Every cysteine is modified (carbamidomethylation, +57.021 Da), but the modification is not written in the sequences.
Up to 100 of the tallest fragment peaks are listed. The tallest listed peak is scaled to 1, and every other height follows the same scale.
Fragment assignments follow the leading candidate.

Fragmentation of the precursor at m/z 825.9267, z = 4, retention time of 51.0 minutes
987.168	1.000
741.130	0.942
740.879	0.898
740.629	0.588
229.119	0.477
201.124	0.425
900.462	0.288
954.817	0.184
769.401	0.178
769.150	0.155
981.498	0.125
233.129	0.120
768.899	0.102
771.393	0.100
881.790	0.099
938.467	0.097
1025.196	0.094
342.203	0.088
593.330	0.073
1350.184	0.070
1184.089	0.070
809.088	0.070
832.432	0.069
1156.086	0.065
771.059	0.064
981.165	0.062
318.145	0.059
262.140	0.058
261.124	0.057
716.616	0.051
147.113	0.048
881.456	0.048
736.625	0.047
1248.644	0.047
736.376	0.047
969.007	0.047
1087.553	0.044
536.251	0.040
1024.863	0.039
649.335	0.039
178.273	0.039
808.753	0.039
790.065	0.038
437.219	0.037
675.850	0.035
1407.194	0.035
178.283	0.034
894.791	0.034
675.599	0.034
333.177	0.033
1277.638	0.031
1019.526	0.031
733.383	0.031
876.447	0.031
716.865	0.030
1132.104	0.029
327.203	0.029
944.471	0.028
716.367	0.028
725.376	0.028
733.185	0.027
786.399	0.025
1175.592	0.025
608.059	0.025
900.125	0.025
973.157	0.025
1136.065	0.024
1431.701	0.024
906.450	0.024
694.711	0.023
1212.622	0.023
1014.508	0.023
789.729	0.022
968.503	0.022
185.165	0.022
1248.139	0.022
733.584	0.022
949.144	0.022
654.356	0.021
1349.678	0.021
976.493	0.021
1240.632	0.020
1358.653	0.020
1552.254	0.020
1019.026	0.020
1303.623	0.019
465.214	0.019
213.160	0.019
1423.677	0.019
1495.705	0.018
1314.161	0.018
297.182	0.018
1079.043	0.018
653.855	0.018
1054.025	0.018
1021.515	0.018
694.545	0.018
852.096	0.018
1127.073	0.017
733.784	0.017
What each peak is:
- 147.113: y1 +K
- 262.140: y2 +D
- 333.177: y3 +A
- 593.330: y5 +LF
- 653.855: y11^2
- 1019.026: y18^2
- 1087.553: y19^2 +H
- 725.376: y19^3
- 1156.086: y20^2 +H
- 771.059: y20^3
- 1212.622: y21^2 +I
- 808.753: y21^3
- 1248.139: y22^2 +A
- 832.432: y22^3
- 881.456: y23^3 +F
- 1350.184: y24^2 +G
- 900.462: y24^3
- 954.817: y25^3 +Y
- 987.168: y26^3 +P
- 740.629: y26^4
- 1024.863: y27^3 +L
- 768.899: y27^4
- 229.119: b2 +DL
- 342.203: b3 +L
- 1079.043: y19-NH3^2
- 201.124: a2
- 318.145: internal PYG
- 465.214: internal PYGF
- 536.251: internal PYGFA
- 649.335: internal PYGFAI
- 654.356: y11^2+i
- 740.879: y26^4+i
- 741.130: y26^4+2i
- 769.150: y27^4+i
- 769.401: y27^4+2i
- 771.393: y20^3+i
- 809.088: y21^3+i
- 881.790: y23^3+i
- 1019.526: y18^2+i
- 1025.196: y27^3+i
- 1248.644: y22^2+i
Likeliest peptide: DLLPYGFAIHHAGMTRVDRTLVEDLFADK
Confidence in the match: 0.99
Monoisotopic mass: 3299.6761 Da
Error: +0.5 ppm
Share of listed intensity explained: 78%
Bond coverage: 15 of 28
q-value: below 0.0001
Measured neutral mass: 3299.678 Da
Order not fixed by the main ion series: D1-L2, A12-D18, R19-D24, L25-F26

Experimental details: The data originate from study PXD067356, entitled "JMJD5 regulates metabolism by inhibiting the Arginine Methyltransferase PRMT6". Species listed for the study: Homo sapiens and Mus musculus. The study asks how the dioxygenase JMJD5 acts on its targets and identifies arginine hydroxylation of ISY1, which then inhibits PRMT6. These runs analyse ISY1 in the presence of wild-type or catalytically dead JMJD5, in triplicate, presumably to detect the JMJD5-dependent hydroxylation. Conditions of this sample: genotype: JMJD5 catalytically dead mutant. Digestion protease: trypsin. Acquisition details: instrument Orbitrap Fusion Lumos, fragmentation HCD.